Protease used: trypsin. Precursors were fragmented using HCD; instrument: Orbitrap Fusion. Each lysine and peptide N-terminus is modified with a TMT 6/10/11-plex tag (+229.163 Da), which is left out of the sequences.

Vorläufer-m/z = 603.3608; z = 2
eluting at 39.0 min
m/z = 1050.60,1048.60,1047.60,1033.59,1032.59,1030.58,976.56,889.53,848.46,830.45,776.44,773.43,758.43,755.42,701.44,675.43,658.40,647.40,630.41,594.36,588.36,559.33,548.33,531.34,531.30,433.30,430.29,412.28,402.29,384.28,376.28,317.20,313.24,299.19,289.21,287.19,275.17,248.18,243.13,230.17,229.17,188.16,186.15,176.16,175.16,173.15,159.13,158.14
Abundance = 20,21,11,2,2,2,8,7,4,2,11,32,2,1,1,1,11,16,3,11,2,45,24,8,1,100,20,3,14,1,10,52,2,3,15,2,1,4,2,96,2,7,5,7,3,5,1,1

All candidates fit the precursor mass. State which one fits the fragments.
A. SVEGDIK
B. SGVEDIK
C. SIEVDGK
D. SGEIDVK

Candidate C. Matched b and y ion counts: 4 for A, 4 for B, 12 for C and 4 for D.

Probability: 99%
Fragment ions: 376.28 (y1), 433.30 (y2), 548.33 (y3), 647.40 (y4), 776.44 (y5), 889.53 (y6), 317.20 (b1), 430.29 (b2), 559.33 (b3), 658.40 (b4), 773.43 (b5), 830.45 (b6), 531.30 (y3-NH3), 758.43 (y5-H2O), 412.28 (b2-H2O), 755.42 (b5-H2O), 289.21 (a1), 402.29 (a2), 531.34 (a3), 630.41 (a4), 594.36 (prec-H2O(2+)), 243.13 (int IE), 230.17 (whole tag)